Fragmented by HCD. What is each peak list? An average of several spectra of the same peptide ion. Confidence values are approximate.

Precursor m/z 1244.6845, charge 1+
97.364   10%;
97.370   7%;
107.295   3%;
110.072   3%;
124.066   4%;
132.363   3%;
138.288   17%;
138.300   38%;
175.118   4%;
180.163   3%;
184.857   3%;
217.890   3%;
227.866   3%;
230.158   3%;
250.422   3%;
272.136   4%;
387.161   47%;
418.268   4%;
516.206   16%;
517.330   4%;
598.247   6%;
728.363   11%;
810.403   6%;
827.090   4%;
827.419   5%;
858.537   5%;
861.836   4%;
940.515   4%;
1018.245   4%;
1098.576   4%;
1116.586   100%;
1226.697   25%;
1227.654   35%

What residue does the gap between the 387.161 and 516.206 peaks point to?
The match is glutamate (E): gap 129.045, residue mass 129.043.

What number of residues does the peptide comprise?
It has 11 residues.

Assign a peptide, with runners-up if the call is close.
{"RDDEVIVLTGK": "almost certain"}

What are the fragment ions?
b2 272.136
b3 387.161
y4 418.268
b4 516.206
y5 517.330
b5-NH3 598.247
b6 728.363
b7-NH3 810.403
b7 827.419
y8 858.537
b8 940.515
b10 1098.576
prec-H2O 1226.697
prec-NH3 1227.654

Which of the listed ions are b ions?
b2, b3, b4, b6, b7, b8 and b10.

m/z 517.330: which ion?
m/z 517.330 corresponds to y5, i.e. the last 5 residues (VLTGK), charge 1+.

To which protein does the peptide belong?
Large ribosomal subunit protein uL24 (rplX, P60624), residues 7 to 17.

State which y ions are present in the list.
y4, y5 and y8.